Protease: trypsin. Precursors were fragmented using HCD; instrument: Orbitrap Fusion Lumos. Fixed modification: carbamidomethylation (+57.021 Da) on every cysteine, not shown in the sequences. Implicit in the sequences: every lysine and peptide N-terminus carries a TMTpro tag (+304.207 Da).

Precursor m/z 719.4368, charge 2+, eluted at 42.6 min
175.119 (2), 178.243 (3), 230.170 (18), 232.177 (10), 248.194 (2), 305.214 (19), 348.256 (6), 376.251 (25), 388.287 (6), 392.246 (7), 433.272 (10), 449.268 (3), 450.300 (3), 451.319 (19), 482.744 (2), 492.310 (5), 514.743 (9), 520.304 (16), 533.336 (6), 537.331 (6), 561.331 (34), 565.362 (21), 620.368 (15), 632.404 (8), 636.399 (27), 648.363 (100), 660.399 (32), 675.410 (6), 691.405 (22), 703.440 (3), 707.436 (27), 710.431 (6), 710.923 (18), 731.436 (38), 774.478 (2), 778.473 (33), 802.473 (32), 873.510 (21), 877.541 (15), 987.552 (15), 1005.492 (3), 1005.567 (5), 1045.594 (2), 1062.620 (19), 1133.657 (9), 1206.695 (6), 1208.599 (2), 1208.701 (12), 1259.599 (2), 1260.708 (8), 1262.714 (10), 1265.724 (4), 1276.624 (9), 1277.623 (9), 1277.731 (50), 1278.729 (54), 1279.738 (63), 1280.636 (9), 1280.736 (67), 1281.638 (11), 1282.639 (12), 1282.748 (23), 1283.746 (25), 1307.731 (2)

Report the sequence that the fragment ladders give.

From precursor m/z 719.4368 and charge 2+, the neutral mass comes to 1436.859 Da.

We read the y series from the C-terminus, starting from water plus a proton (19.018):
y1 451.319: +432.301 = K(+304.21)
y2 565.362: +114.043 = N
y3 636.399: +71.037 = A
y4 707.436: +71.037 = A
y5 778.473: +71.037 = A
y6 877.541: +99.068 = V
y8 1062.620: +185.079 = possibly A + N, or G + Q
Remainder from the last y ion to MH+: 375.25 = A with the terminal +304.21

Start at 1.007 (a proton) and follow the b series from the N-terminus:
b1 376.251: +375.244 = A with the terminal +304.21
b2 433.272: +57.021 = G
b3 561.331: +128.059 = Q
b4 660.399: +99.068 = V
b5 731.436: +71.037 = A
b6 802.473: +71.037 = A
b7 873.510: +71.037 = A
b8 987.552: +114.042 = N
From the end of the b ladder to the whole peptide (MH+, less water): 432.30 = K(+304.21)

The peptide matched here is AGQVAAANK; its mass is calculated as 1436.860 Da.

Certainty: firm
Marked peaks:
731.436 b5
561.331 b3
778.473 y5
660.399 b4
802.473 b6
707.436 y4
636.399 y3
376.251 b1
565.362 y2
873.510 b7
305.214 tag ion
451.319 y1
1062.620 y8
710.923 precursor-NH3++
987.552 b8
877.541 y6
433.272 b2
632.404 a4
533.336 a3
348.256 a1
710.431 precursor-H2O++
703.440 a5
774.478 a6
1045.594 y8-NH3